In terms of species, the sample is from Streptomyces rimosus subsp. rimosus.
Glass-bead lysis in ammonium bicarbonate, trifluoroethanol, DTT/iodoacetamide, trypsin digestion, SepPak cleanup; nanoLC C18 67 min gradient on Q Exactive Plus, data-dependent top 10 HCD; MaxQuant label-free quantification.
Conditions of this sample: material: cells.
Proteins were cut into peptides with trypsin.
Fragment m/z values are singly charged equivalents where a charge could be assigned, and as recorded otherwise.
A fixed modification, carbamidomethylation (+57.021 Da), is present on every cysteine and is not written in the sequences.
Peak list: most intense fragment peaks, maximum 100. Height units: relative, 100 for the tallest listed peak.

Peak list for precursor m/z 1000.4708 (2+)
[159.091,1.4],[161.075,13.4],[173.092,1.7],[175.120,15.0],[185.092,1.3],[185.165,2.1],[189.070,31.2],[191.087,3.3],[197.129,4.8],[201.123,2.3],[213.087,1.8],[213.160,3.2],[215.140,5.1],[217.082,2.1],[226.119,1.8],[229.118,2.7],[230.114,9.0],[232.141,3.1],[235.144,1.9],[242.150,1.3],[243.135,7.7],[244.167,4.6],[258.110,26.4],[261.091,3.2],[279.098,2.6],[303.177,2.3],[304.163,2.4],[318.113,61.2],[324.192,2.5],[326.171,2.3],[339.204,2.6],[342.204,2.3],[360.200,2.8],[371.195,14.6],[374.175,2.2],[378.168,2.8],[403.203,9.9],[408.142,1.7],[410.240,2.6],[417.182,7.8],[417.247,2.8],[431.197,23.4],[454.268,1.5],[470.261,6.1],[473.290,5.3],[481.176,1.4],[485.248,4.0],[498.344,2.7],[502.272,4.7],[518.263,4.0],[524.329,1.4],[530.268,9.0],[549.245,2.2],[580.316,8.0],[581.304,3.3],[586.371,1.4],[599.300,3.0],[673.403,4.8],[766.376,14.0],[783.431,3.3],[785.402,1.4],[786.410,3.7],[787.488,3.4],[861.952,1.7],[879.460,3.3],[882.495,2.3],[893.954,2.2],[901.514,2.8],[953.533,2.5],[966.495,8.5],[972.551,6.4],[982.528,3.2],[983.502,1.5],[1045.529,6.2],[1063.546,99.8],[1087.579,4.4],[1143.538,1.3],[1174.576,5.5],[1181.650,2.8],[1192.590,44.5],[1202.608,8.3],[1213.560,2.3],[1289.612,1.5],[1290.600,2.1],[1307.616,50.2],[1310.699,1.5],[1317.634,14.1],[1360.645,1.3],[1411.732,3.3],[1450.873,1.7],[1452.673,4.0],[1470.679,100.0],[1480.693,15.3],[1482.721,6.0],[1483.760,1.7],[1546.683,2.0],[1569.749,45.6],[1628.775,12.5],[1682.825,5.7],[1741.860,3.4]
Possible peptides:
- GMEIVYDEPSLGEYLER | 99%
Modified residues: none
Formula: C88H134N20O31S
Theoretical neutral mass: 1998.9245 Da
Bonds covered: 14 of 16
Order not shown by the fragments: G1-M2, G12-E13
Matched peaks: 1470.679 (y12), 1063.546 (y9), 318.113 (b3), 1307.616 (y11), 1569.749 (y13), 1192.590 (y10), 189.070 (b2), 431.197 (b4), 175.120 (y1), 766.376 (y6), 161.075 (a2), 403.203 (a4), 530.268 (b5), 966.495 (y8), 580.316 (y4), 243.135 (EI internal), 1045.529 (y9-H2O), 1682.825 (y14), 1174.576 (y10-H2O), 215.140 (EI-CO internal), 502.272 (a5), 1452.673 (y12-H2O), 879.460 (y7), 213.160 (IV internal), 261.091 (ME internal), 378.168 (VYD internal), 417.247 (y3), 279.098 (YD internal), 324.192 (EIV-H2O internal), 304.163 (y2), 201.123 (SL internal), 342.204 (EIV internal), 374.175 (MEI internal), 1290.600 (y11-NH3), 185.165 (IV-CO internal), 408.142 (YDE internal), 1289.612 (y11-H2O), 185.092 (PS internal)